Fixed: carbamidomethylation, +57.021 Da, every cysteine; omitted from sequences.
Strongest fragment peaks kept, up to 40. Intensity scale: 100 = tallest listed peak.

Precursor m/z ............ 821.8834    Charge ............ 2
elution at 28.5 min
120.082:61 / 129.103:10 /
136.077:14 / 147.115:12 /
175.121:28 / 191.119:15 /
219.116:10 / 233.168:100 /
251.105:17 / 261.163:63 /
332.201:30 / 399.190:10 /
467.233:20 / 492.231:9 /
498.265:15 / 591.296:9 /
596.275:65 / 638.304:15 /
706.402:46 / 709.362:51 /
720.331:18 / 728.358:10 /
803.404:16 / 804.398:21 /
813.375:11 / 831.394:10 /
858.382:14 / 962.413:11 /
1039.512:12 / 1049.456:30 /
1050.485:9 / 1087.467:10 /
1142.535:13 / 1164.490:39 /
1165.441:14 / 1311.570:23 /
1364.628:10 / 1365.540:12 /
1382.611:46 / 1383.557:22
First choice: DATNVNNWHWTER
Reliability: tentative
Lower-ranked matches: M[Oxidation]STRNCQGMDSVIK, speculative
Fragment annotation (top candidate): y1 175.121; y4 591.296; y11-NH3^2 720.331; y5 728.358; y8 1142.535

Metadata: Sample organism: Homo sapiens. Experimental condition: strain: HK-2; material: cells; treatment: sodium oxalate. enzyme=trypsin. Recorded with HCD fragmentation (instrument: Q Exactive).